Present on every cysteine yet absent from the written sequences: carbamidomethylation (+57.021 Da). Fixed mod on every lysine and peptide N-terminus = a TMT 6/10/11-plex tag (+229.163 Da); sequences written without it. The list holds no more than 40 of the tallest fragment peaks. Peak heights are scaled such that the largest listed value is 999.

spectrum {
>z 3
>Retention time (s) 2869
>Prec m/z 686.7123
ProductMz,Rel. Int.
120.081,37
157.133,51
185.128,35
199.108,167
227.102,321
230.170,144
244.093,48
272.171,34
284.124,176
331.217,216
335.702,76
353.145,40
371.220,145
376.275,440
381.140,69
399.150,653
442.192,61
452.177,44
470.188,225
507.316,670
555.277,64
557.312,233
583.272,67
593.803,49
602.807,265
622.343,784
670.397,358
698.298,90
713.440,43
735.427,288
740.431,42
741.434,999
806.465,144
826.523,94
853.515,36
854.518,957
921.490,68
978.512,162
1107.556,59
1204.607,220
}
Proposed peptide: TPEIALPEGDALDMK (99%)
PTMs: only the fixed ones
Monoisotopic mass: 2057.1120 Da
Precursor mass error: +1.5 ppm
Explained intensity: 91%
Bonds covered: 13 of 14
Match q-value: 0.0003
Protein: DUF4198 domain-containing protein (DQK91_18590, A0A6P1ZCS2)
Location: 27-41
Species: Oceanidesulfovibrio marinus
Termini: one end was not made by the enzyme
Order not fixed by the main ion series: P2-E3
Peak annotations:
157.133 → internal IA-CO
185.128 → internal IA
199.108 → internal PE-CO
227.102 → internal PE
230.170 → tag ion
244.093 → internal GDA
284.124 → internal PEG
331.217 → b1
376.275 → y1
399.150 → internal PEGD
470.188 → internal PEGDA
507.316 → y2
557.312 → b3
583.272 → internal PEGDAL
593.803 → y9-H2O 2+
602.807 → y9 2+
622.343 → y3
670.397 → b4
713.440 → a5
735.427 → y4
741.434 → b5
806.465 → y5
826.523 → a6
854.518 → b6
921.490 → y6
978.512 → y7
1107.556 → y8
1204.607 → y9

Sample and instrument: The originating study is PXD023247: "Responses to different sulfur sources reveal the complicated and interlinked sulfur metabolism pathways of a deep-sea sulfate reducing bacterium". Sample source (organism): Oceanidesulfovibrio marinus. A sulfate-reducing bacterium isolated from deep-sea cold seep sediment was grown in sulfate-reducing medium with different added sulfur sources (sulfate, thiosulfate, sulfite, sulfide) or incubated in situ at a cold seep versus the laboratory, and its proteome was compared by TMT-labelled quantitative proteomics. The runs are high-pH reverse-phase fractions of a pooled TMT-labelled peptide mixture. Sample conditions: run type: fraction series; strain: CS1; material: cells. Protease: trypsin. MS instrument: Q Exactive Plus | fragmentation: HCD.